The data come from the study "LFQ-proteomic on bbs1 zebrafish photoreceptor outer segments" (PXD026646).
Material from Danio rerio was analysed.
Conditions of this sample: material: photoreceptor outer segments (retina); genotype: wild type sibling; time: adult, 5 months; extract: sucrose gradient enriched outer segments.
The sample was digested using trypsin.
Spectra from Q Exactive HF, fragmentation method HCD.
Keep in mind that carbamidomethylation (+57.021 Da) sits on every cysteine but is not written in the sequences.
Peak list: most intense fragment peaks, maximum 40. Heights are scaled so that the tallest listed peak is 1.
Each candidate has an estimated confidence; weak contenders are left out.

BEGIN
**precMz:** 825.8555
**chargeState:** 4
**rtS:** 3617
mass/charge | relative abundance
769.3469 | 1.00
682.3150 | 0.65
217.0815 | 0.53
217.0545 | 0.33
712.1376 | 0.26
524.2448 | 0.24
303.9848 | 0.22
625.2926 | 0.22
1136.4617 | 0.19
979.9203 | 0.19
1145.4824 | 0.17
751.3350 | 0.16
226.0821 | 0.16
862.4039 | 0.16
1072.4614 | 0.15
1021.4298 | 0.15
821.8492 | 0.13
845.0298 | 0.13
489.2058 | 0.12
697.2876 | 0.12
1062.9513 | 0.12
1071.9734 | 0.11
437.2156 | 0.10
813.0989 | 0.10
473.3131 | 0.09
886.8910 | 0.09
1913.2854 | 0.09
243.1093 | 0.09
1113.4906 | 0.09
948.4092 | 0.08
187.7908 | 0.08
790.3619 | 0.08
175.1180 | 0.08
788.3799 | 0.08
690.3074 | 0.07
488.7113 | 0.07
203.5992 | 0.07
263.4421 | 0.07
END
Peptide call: M[+15.9949]TVAHM[+15.9949]WFDNQIHEADTTENQSGTSFDR (confidence 0.90)
Elemental formula: C138H202N40O51S2
Monoisotopic mass: 3299.3884 Da
Precursor error: +1.4 ppm
Share of listed intensity explained: 60%
Cleavages seen: 10 of 27
Residues whose order the peaks leave open: M1-Q11, I12-E14, A15-D16, T17-E19, N20-Q21, F26-D27
What each peak is: y7 at 769.3469 | y6 at 682.3150 | int. DT at 217.0815 | y4 at 524.2448 | y5 at 625.2926 | b19-18^2 at 1136.4617 | b16^2 at 979.9203 | b19^2 at 1145.4824 | y7-18 at 751.3350 | b18-17^2 at 1072.4614 | b17-18^2 at 1021.4298 | b11^2 at 697.2876 | y3 at 437.2156 | b14^2 at 886.8910 | int. NQ at 243.1093 | y1 at 175.1180